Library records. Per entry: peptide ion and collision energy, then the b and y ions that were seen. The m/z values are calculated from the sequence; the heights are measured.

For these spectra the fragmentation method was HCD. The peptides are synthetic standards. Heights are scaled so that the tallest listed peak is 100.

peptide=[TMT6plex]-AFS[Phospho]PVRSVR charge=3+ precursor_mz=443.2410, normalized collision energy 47
175.12:100 = y(1) / 259.16:4 = y(4)²⁺ / 274.19:13 = y(2)
301.21:99 = b(1) / 308.70:3 = y(5)²⁺ / 357.22:21 = y(6)²⁺
361.22:43 = y(3) / 448.28:30 = b(2)

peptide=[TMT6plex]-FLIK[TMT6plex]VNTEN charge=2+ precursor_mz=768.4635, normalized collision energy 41
133.06:3 = y(1) / 262.10:1 = y(2) / 377.24:83 = b(1)
480.84:39 = b(4)²⁺ / 490.32:100 = b(2) / 530.37:13 = b(5)²⁺
587.39:28 = b(6)²⁺ / 603.41:61 = b(3) / 637.92:8 = b(7)²⁺
702.44:8 = b(8)²⁺ / 933.52:15 = y(6) / 960.66:6 = b(4)
1046.60:7 = y(7) / 1159.69:8 = y(8)

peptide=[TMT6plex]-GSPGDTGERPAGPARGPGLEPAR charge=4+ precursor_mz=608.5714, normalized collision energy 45
172.11:3 = y(3)²⁺ / 175.12:86 = y(1) / 246.16:4 = y(2)
287.19:17 = b(1) / 343.21:75 = y(3) / 370.21:5 = y(7)²⁺
374.22:51 = b(2) / 472.25:11 = y(4) / 476.77:2 = y(9)²⁺
501.28:5 = y(15)³⁺ / 512.29:2 = y(10)²⁺ / 528.30:20 = b(4)
543.77:10 = b(9)²⁺ / 545.95:2 = b(15)³⁺ / 560.81:4 = y(11)²⁺
563.30:3 = y(17)³⁺ / 564.96:1 = b(16)³⁺ / 585.34:8 = y(5)
589.33:13 = y(12)²⁺ / 592.30:2 = b(10)²⁺ / 596.99:25 = y(18)³⁺
597.31:28 = b(17)³⁺ / 616.32:10 = b(18)³⁺ / 624.84:15 = y(13)²⁺
627.82:3 = b(11)²⁺ / 642.36:33 = y(6) / 643.32:100 = b(5)
654.01:5 = b(19)³⁺ / 654.34:3 = y(20)³⁺ / 656.33:30 = b(12)²⁺
673.37:55 = y(14)²⁺ / 686.69:3 = y(21)³⁺ / 697.03:7 = b(20)³⁺
704.85:3 = b(13)²⁺ / 715.70:1 = y(22)³⁺ / 729.38:2 = b(21)³⁺
739.41:23 = y(7) / 744.37:10 = b(6) / 751.42:2 = y(15)²⁺
753.06:2 = b(22)³⁺ / 796.43:46 = y(8) / 801.39:11 = b(7)
818.42:3 = b(15)²⁺ / 930.44:10 = b(8) / 952.49:6 = y(19)²⁺

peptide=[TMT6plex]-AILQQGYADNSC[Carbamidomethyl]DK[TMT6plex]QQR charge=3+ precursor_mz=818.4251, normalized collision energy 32
175.12:17 = y(1) / 301.21:26 = b(1) / 303.18:2 = y(2)
394.75:100 = y(4)²⁺ / 414.29:28 = b(2) / 431.24:4 = y(3)
452.26:4 = y(5)²⁺ / 527.38:22 = b(3) / 575.80:6 = y(7)²⁺
632.82:97 = y(8)²⁺ / 655.43:20 = b(4) / 690.33:7 = y(9)²⁺
725.85:6 = y(10)²⁺ / 783.49:14 = b(5) / 788.49:8 = y(4)
835.89:17 = y(12)²⁺ / 840.51:13 = b(6) / 899.92:5 = y(13)²⁺
963.95:8 = y(14)²⁺ / 1003.58:6 = b(7) / 1012.02:4 = b(14)²⁺
1020.49:16 = y(15)²⁺ / 1063.55:2 = y(6) / 1074.61:4 = b(8)
1076.05:4 = b(15)²⁺ / 1077.03:13 = y(16)²⁺ / 1140.08:15 = b(16)²⁺
1150.58:25 = y(7) / 1189.64:19 = b(9) / 1264.63:4 = y(8)
1665.77:5 = b(13)

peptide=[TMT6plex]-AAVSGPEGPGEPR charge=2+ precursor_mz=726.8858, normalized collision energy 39
175.12:17 = y(1) / 272.17:100 = y(2) / 301.21:31 = b(1)
372.24:39 = b(2) / 471.31:20 = b(3) / 555.29:3 = y(5)
558.34:9 = b(4) / 612.31:17 = y(6) / 615.37:9 = b(5)
838.41:2 = y(8) / 841.46:7 = b(7) / 895.43:3 = y(9)
898.48:5 = b(8) / 982.46:6 = y(10) / 1052.56:1 = b(10)
1081.53:3 = y(11) / 1152.56:4 = y(12) / 1181.60:4 = b(11)

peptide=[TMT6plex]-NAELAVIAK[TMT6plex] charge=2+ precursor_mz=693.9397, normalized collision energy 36
344.21:44 = b(1) / 376.28:51 = y(1) / 415.25:31 = b(2)
447.31:68 = y(2) / 544.29:92 = b(3) / 560.40:60 = y(3)
657.38:60 = b(4) / 659.47:35 = y(4) / 728.41:100 = b(5)
730.50:41 = y(5) / 827.48:86 = b(6) / 843.59:30 = y(6)
940.57:39 = b(7) / 972.63:15 = y(7) / 1011.60:16 = b(8)
1043.67:15 = y(8)

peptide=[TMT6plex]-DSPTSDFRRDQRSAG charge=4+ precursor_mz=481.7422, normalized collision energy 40
147.08:3 = y(2) / 315.84:1 = y(8)³⁺ / 345.20:35 = b(1)
364.86:92 = y(9)³⁺ / 390.21:3 = y(4) / 395.20:4 = y(7)²⁺
403.20:1 = y(10)³⁺ / 431.22:5 = b(9)³⁺ / 432.23:100 = b(2)
469.57:6 = b(10)³⁺ / 498.25:6 = y(13)³⁺ / 512.25:1 = b(11)³⁺
518.27:36 = y(5) / 527.26:12 = y(14)³⁺ / 546.79:6 = y(9)²⁺
568.28:1 = b(8)²⁺ / 604.30:1 = y(10)²⁺ / 633.30:5 = y(6)
647.82:3 = y(11)²⁺ / 698.34:2 = y(12)²⁺ / 703.85:1 = b(10)²⁺
717.36:3 = b(5) / 746.87:1 = y(13)²⁺ / 789.40:1 = y(7)
790.38:2 = y(14)²⁺ / 832.39:21 = b(6)

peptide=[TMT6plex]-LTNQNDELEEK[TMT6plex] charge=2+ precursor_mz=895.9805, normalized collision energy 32
343.25:97 = b(1) / 376.28:96 = y(1) / 444.30:47 = b(2)
505.32:79 = y(2) / 558.34:35 = b(3) / 634.36:50 = y(3)
686.40:33 = b(4) / 724.86:2 = y(10)²⁺ / 747.45:45 = y(4)
800.45:25 = b(5) / 876.49:88 = y(5) / 915.47:100 = b(6)
991.51:26 = y(6) / 1044.52:49 = b(7) / 1105.56:35 = y(7)
1157.60:27 = b(8) / 1233.62:19 = y(8) / 1286.64:40 = b(9)
1347.66:35 = y(9) / 1415.69:38 = b(10) / 1448.71:65 = y(10)